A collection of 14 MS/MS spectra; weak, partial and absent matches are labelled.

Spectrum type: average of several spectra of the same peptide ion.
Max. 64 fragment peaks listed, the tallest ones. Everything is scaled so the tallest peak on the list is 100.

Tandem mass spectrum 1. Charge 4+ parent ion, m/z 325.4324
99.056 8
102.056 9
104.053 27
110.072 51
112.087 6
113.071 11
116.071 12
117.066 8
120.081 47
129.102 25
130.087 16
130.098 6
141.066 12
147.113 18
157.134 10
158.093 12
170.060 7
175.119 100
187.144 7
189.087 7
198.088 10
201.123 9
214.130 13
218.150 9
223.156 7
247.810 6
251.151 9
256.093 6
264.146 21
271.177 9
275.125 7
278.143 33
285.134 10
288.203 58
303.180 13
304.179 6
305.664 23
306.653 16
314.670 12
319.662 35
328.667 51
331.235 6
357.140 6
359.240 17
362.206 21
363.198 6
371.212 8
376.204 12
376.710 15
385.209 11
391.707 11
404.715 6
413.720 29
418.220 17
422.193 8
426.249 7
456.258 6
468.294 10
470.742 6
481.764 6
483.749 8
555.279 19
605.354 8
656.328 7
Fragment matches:
175.119 → y1
288.203 → y2
110.072 → Imm-H
328.667 → b6++
120.081 → Imm-F
319.662 → b6-H2O++
278.143 → b5++
413.720 → b8++
555.279 → b5
418.220 → b4
359.240 → y3
214.130 → b2
158.093 → y1-NH3
376.204 → b7-H2O++
385.209 → b7++
271.177 → y2-NH3
99.056 → b2-NH3++
656.328 → b6
470.742 → b9++
456.258 → y4-NH3
112.087 → Imm-R-NH3
404.715 → b8-H2O++
Possible sequences:
1. RGFGHTLGNALR	99%
Modifications: none | Protein match: DNA-directed RNA polymerase subunit alpha (rpoA, P0A7Z4) | Position in protein: 33-44

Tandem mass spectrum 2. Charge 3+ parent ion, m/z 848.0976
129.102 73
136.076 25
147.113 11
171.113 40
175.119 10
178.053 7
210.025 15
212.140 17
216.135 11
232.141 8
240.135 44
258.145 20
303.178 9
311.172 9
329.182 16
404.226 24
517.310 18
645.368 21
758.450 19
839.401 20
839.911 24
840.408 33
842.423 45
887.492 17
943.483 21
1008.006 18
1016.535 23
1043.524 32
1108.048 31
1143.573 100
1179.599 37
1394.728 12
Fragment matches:
842.423 → prec-NH3+++
136.076 → Imm-Y
404.226 → y4
645.368 → y6
758.450 → y7
517.310 → y5
887.492 → y8
216.135 → b2
175.119 → y1
303.178 → y3
232.141 → y2
Possible sequences:
1. SKDEAEALYQTKYQELQITAGR	90%
Modifications: none

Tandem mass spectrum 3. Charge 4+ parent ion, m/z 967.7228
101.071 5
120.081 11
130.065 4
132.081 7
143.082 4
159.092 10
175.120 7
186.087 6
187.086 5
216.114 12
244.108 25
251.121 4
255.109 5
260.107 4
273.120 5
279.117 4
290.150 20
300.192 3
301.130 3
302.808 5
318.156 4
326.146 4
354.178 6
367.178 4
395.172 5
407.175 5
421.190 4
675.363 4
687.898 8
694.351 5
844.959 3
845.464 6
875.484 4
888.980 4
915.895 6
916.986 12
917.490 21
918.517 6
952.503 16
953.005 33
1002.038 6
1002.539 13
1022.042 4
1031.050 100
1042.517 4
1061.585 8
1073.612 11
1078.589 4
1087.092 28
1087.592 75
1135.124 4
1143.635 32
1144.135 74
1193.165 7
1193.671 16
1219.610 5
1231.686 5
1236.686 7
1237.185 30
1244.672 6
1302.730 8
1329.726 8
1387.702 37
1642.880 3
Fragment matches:
120.081 → Imm-F
175.120 → y1
407.175 → b3-H2O
1219.610 → y22++
101.071 → Imm-Q
Possible sequences:
1. YFNPVGAHPSGDMGEDPQGIPNNLMPYIAQVAVGRR	50%
2. RYFNPVGAHPSGDMGEDPQGIPNNLMPYIAQVAVGR	10%
3. IEIAANIAHSVEAQAAFGNGAEGVGLFRTEM(ox)LYMDR	5%

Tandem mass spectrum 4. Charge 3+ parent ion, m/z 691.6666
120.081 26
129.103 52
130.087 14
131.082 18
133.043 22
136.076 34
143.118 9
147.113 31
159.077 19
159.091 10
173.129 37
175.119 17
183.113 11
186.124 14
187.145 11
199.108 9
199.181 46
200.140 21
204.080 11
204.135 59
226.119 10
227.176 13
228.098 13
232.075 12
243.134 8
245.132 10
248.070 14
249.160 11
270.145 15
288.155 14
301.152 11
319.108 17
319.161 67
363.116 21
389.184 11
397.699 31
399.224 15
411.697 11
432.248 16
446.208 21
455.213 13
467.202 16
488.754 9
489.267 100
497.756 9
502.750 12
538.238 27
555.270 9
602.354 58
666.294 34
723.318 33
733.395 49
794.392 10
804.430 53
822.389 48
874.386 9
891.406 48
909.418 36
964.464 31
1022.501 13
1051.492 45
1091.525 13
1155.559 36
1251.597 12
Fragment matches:
489.267 → y5
319.161 → y3
204.135 → y2
602.354 → y6
804.430 → y8
129.103 → y1-H2O
733.395 → y7
891.406 → b10-H2O
822.389 → b9
1051.492 → y10
909.418 → b10
666.294 → b7
723.318 → b8
147.113 → y1
964.464 → y9
538.238 → b6
133.043 → Imm-C(cam)
446.208 → b10-H2O++
363.116 → internal-C(cam)AM
159.077 → b2
131.082 → a2
319.108 → internal-SC(cam)A
432.248 → y4
467.202 → b5
270.145 → internal-SLS-H2O
399.224 → internal-LGID
288.155 → internal-SLS
130.087 → y1-NH3
186.124 → y2-H2O
248.070 → internal-SC(cam)
1091.525 → b12-H2O
1022.501 → b11
455.213 → b10++
232.075 → internal-C(cam)A
502.750 → b11-H2O++
1251.597 → y12
411.697 → b9++
204.080 → internal-C(cam)A-CO
301.152 → y3-H2O
794.392 → a9
245.132 → internal-ML
555.270 → b12++
Possible sequences:
1. SAGNHAQGVSLSC(cam)AMLGIDGK	99%
Modifications: carbamidomethylation on C13 | Protein match: L-threonine dehydratase catabolic TdcB (tdcB, P0AGF6) | Position in protein: 82-102

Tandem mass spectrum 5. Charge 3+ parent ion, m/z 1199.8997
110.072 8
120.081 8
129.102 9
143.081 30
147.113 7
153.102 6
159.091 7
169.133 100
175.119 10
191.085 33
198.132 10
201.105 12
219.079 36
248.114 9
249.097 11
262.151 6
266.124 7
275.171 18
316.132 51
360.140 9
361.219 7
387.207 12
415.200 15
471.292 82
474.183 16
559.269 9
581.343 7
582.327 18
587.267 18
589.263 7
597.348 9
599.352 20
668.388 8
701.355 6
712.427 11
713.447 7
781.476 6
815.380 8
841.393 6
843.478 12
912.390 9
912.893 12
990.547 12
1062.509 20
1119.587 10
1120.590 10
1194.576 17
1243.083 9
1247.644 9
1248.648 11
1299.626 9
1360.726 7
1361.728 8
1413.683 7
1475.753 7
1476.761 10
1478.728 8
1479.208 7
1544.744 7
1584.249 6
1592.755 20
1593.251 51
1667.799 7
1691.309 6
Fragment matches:
471.292 → y5
316.132 → b3
219.079 → b2
191.085 → a2
599.352 → y6
587.267 → internal-PMMNI
275.171 → y3
582.327 → y6-NH3
474.183 → internal-PMMN
415.200 → b4
843.478 → y8
387.207 → a4
990.547 → y9
1248.648 → y11 isotope
1476.761 → y13 isotope
1120.590 → y10 isotope
1119.587 → y10
1247.644 → y11
360.140 → internal-PMM
129.102 → y1-H2O
120.081 → Imm-F
1361.728 → y12 isotope
110.072 → Imm-H
1475.753 → y13
147.113 → y1
1360.726 → y12
Possible sequences:
1. SMPVPMMNIIN(deam)GGEHADNNVDIQEFMIQPVGAK	50%
2. SMPVPMMN(deam)IINGGEHADNNVDIQEFMIQPVGAK	15%
3. SMPVPMMNIINGGEHADN(deam)NVDIQEFMIQPVGAK	10%
4. SMPVPMMNIINGGEHADNN(deam)VDIQEFMIQPVGAK	10%
Protein match: Enolase (eno, P0A6P9) | Position in protein: 145-177

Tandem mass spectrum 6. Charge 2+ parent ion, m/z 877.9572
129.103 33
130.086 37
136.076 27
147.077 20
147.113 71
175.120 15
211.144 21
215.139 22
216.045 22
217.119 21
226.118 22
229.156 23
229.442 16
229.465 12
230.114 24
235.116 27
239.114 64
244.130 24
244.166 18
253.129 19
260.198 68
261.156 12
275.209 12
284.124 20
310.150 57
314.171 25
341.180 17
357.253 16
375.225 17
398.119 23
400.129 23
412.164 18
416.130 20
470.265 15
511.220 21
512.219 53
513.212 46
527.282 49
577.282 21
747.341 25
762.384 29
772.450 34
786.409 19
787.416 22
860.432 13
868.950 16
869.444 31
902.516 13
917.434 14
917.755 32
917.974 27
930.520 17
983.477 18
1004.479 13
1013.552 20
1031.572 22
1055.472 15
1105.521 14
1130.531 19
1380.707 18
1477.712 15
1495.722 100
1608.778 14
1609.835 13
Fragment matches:
1495.722 → b13
147.113 → y1
260.198 → y2
130.086 → y1-NH3
772.450 → b6
129.103 → y1-H2O
869.444 → prec-NH3++
1031.572 → b9
577.282 → y5
1013.552 → b9-H2O
1130.531 → y10
983.477 → y9
1380.707 → b12
930.520 → b8
375.225 → y3
868.950 → prec-H2O++
1477.712 → b13-H2O
1608.778 → b14
902.516 → a8
Possible sequences:
1. RQNLLFSATFSDDIK	99%
Modifications: none | Protein match: ATP-dependent RNA helicase RhlE (rhlE, P25888) | Position in protein: 181-195

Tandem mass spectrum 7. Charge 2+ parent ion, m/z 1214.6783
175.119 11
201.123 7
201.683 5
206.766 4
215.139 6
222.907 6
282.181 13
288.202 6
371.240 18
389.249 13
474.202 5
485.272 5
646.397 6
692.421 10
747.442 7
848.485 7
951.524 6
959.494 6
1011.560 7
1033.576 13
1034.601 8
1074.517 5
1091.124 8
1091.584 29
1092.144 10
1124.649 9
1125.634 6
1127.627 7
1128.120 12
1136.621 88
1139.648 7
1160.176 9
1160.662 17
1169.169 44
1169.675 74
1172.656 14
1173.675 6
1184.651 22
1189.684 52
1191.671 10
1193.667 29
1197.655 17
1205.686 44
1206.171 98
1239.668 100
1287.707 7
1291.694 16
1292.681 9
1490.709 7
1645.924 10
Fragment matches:
1239.668 → b11
1206.171 → prec-NH3++
1189.684 → y9
1205.686 → prec-H2O++
371.240 → y3
1172.656 → y9-NH3
1128.120 → b19++ isotope
175.119 → y1
1124.649 → b10
1011.560 → b9
201.123 → b2
1127.627 → b19++
1287.707 → y10-NH3
1125.634 → b10 isotope
1173.675 → y9-NH3 isotope
951.524 → b16++
485.272 → b5
Possible sequences:
1. SLNVALRQELDLYIC(cam)LRPVR	90%
Modifications: carbamidomethylation on C15 | Protein match: Isocitrate dehydrogenase [NADP] (icd, P08200) | Position in protein: 113-132

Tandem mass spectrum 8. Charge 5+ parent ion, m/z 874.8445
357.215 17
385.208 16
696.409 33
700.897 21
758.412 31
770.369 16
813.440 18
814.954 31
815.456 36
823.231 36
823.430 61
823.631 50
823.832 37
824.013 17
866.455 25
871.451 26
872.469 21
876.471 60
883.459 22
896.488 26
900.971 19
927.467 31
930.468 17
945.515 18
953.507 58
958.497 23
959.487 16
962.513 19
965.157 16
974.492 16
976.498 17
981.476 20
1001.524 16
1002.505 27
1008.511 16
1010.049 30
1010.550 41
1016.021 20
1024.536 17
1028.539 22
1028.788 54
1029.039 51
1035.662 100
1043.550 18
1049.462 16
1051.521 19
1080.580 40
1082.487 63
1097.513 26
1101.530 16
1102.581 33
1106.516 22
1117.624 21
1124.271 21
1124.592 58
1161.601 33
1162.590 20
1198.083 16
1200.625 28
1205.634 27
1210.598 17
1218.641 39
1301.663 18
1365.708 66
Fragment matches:
823.430 → y39^5 isotope
1124.592 → y32+++
823.631 → y39^5 2nd isotope
1010.550 → y19++
1218.641 → b35+++
823.832 → y39^5 3rd isotope
823.231 → y39^5
815.456 → y16++ isotope
1102.581 → y11
758.412 → y15++
814.954 → y16++
896.488 → y17++
871.451 → prec-NH3^5
700.897 → y14++
1117.624 → y21++
981.476 → b10-H2O
962.513 → y27+++
974.492 → y10
1001.524 → y19-H2O++
770.369 → b8
Possible sequences:
1. SGNPLDSVTQMGAQVSHGQLETILN(deam)YIDIGKKEGADVLTGGR	80%
2. SGN(deam)PLDSVTQMGAQVSHGQLETILNYIDIGKKEGADVLTGGR	5%
Protein match: Aldehyde dehydrogenase B (aldB, P37685) | Position in protein: 336-377

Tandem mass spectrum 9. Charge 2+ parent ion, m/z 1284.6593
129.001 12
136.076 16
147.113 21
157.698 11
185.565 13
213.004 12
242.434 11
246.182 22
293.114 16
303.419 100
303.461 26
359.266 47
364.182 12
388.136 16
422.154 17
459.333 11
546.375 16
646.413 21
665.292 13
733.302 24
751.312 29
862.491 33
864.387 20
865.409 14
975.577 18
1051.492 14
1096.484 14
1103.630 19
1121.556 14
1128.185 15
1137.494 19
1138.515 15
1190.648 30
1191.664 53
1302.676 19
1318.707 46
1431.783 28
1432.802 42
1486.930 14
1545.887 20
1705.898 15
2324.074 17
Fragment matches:
359.266 → y3
1318.707 → y12
1432.802 → y13 isotope
862.491 → y8
1190.648 → y11
751.312 → b6
1431.783 → y13
733.302 → b6-H2O
246.182 → y2
147.113 → y1
646.413 → y6
864.387 → b7
1137.494 → b9
1103.630 → y10
975.577 → y9
422.154 → internal-YEE
136.076 → Imm-Y
293.114 → internal-YE
388.136 → internal-EEE
1138.515 → b9 isotope
364.182 → b3
Possible sequences:
1. SLYEEEIC(cam)LLQSQISETSVIVK	99%
Modifications: carbamidomethylation on C8

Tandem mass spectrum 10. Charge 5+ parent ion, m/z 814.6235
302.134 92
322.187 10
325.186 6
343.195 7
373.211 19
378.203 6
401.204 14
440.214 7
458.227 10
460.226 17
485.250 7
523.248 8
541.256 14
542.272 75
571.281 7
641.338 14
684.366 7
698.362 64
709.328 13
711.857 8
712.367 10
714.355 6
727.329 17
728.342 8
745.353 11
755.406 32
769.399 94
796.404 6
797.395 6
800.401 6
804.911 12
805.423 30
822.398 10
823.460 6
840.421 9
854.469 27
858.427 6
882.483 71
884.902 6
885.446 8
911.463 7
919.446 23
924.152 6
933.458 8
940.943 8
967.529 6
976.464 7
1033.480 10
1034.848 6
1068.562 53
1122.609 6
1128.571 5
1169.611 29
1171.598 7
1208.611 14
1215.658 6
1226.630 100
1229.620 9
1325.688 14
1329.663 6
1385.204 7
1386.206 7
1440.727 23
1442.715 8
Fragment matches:
1068.562 → b10
755.406 → b7
854.469 → b8
641.338 → b12-H2O++
684.366 → b6
571.281 → b5
1385.204 → b26-H2O++
924.152 → y26+++
823.460 → y8
1122.609 → y11
378.203 → b7++
1034.848 → y29+++
967.529 → b9
Possible sequences:
1. RVADELAVITC(cam)APFVTAPN(deam)KFEALATC(cam)DALVQAHGALK	60%

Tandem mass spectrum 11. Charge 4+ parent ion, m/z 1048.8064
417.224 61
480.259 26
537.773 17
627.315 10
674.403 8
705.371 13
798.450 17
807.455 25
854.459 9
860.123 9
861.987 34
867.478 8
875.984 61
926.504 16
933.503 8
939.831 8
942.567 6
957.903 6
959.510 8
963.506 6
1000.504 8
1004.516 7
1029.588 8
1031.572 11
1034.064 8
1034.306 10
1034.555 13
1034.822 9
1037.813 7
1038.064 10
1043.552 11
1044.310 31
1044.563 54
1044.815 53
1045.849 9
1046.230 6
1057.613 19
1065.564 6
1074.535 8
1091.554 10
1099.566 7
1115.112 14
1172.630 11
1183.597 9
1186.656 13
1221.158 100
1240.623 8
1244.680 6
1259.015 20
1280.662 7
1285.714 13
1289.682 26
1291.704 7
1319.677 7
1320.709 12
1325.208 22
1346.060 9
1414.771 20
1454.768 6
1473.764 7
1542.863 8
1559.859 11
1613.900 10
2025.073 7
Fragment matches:
875.984 → b15++
417.224 → b3
1044.563 → prec-NH3++++
1044.815 → prec-NH3++++ isotope
1044.310 → prec-H2O++++
480.259 → y9++
807.455 → b14++
1414.771 → b12
1057.613 → b9
537.773 → y10++
798.450 → b14-H2O++
926.504 → y17-NH3++
1285.714 → b11
1186.656 → b10
1559.859 → b27++
1613.900 → b14
1346.060 → y36+++
1542.863 → b13
1074.535 → y10
959.510 → y9
867.478 → b15-NH3++
Possible sequences:
1. RPYSVILLDEVEKAHPDVFN(deam)ILLQVLDDGRLTDGQGR	90%
Modifications: deamidation on N20 | Protein match: Chaperone protein ClpB (clpB, P63284) | Position in protein: 669-705

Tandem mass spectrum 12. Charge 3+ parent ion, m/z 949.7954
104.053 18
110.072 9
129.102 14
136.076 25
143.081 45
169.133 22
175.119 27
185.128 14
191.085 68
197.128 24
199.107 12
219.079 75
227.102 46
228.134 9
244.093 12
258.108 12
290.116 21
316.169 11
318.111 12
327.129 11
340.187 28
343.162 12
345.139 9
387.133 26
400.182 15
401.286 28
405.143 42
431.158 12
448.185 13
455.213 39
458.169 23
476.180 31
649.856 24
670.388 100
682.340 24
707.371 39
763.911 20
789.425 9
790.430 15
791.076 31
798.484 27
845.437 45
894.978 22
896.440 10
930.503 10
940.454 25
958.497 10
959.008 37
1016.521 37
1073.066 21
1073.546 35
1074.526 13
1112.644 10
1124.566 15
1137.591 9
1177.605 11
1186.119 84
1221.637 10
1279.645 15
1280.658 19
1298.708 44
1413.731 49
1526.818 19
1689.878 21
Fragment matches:
670.388 → y6
219.079 → b2
191.085 → a2
405.143 → b4
455.213 → internal-PEID
1073.546 → y20++
476.180 → b5
340.187 → internal-PEI
401.286 → y3
798.484 → y7
175.119 → y1
387.133 → b4-H2O
136.076 → Imm-Y
458.169 → b5-H2O
290.116 → b3
104.053 → Imm-M
448.185 → a5
318.111 → internal-MAD
258.108 → internal-ADA
343.162 → internal-DGAV
244.093 → internal-DGA
1177.605 → y22-H2O++
228.134 → internal-GAV
Possible sequences:
1. SMADAPEIDGAVYLN(deam)GETN(deam)VKPGDILR	90%
Modifications: deamidation on N15 and deamidation on N19 | Protein match: Ribosomal protein uS12 methylthiotransferase RimO (rimO, P0AEI4) | Position in protein: 399-425

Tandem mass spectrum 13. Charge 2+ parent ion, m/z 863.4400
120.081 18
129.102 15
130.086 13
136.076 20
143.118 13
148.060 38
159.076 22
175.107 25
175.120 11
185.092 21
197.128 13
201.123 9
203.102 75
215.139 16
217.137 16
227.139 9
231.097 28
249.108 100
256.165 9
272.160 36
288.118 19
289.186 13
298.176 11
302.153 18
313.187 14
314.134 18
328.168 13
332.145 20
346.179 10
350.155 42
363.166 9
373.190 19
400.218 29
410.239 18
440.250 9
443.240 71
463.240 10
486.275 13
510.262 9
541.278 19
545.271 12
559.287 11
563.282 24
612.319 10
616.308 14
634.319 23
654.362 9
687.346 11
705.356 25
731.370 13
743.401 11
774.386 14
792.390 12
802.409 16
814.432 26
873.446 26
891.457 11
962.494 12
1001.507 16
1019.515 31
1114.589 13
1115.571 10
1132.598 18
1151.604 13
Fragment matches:
249.108 → y2
203.102 → internal-TT
350.155 → y3
148.060 → y1
272.160 → b3
1019.515 → b11
400.218 → b4
231.097 → y2-H2O
873.446 → b9-H2O
175.107 → internal-TT-CO
705.356 → b7
563.282 → b5
634.319 → b6
159.076 → b2
185.092 → internal-TT-H2O
332.145 → y3-H2O
136.076 → Imm-Y
373.190 → internal-AGLM
1132.598 → b12
302.153 → internal-GLM
215.139 → internal-IT
1001.507 → b11-H2O
616.308 → b6-H2O
313.187 → internal-ALQ
328.168 → internal-MIT-H2O
197.128 → internal-IT-H2O
1114.589 → b12-H2O
545.271 → b5-H2O
792.390 → b8
962.494 → b10
687.346 → b7-H2O
891.457 → b9
346.179 → internal-MIT
463.240 → y4
1115.571 → b12-NH3
363.166 → internal-QYA
Possible sequences:
1. SALQYAASVAGLMITTE	99%
Modifications: none | Protein match: Chaperonin GroEL (groEL, P0A6F5) | Position in protein: 502-518

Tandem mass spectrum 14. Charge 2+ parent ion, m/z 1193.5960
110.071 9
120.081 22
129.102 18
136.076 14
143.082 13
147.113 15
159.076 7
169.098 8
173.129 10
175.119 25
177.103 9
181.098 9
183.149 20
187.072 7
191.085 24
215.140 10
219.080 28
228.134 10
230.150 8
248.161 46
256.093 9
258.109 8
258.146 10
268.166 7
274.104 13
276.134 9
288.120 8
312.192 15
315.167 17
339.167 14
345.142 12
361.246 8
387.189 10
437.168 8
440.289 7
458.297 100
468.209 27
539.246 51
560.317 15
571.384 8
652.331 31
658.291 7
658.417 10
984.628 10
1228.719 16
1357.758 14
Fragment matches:
458.297 → y4
248.161 → y2
219.080 → b2
191.085 → a2
120.081 → Imm-F
129.102 → y1-H2O
147.113 → y1
312.192 → internal-PIT
136.076 → Imm-Y
274.104 → internal-GTD
345.142 → internal-GTDA
658.417 → y6
387.189 → internal-IGTD
258.146 → internal-GIS
256.093 → internal-GTD-H2O
230.150 → y2-H2O
571.384 → y5
361.246 → y3
437.168 → internal-DTYG
288.120 → internal-TDA
440.289 → y4-H2O
658.291 → b7-H2O
Possible sequences:
1. SMIGTDAFQEVDTYGISIPITK	90%
Modifications: none | Protein match: Acetolactate synthase isozyme 1 large subunit (ilvB, P08142) | Position in protein: 115-136

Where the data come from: Sample organism: Escherichia coli. The data were collected using HCD fragmentation.